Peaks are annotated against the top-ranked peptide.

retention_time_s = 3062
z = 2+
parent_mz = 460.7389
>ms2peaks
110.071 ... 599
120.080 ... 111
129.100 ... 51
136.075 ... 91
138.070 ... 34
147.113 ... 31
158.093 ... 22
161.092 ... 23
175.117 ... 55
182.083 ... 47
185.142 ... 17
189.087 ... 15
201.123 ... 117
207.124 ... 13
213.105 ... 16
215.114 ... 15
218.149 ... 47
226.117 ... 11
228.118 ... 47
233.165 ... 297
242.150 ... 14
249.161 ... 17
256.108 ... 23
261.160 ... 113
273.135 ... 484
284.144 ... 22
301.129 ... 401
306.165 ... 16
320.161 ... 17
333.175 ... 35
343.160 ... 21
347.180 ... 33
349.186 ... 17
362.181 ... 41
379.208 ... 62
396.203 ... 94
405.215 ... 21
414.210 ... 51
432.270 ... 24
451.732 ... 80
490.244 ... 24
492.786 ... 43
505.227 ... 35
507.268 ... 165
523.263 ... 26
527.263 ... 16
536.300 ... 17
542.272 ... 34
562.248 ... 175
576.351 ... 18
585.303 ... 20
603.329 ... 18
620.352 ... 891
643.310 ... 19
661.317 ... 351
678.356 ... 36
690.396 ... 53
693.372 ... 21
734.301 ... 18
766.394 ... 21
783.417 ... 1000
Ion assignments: H immonium at 110.071 | F immonium at 120.080 | Y immonium at 136.075 | y1-NH3 at 158.093 | y1 at 175.117 | y2-NH3 at 215.114 | internal-LQ at 242.150 | a2 at 273.135 | b2 at 301.129 | y3-NH3 at 362.181 | y3 at 379.208 | b3-H2O at 396.203 | internal-YLQ at 405.215 | b3 at 414.210 | precursor-H2O^2 at 451.732 | y4-NH3 at 490.244 | y4 at 507.268 | b4 at 542.272 | y5-NH3 at 603.329 | y5 at 620.352 | y6-NH3 at 766.394 | y6 at 783.417
Top hit: HYLQFGR, confident
Modifications: none; Molecular formula: C43H61N13O10; Precursor mass error: -3.5 ppm; Backbone bonds with an ion: 5 of 6; Order not fixed by the main ion series: F5-G6

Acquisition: The protease used was trypsin. Acquisition instrument: LTQ Orbitrap Elite.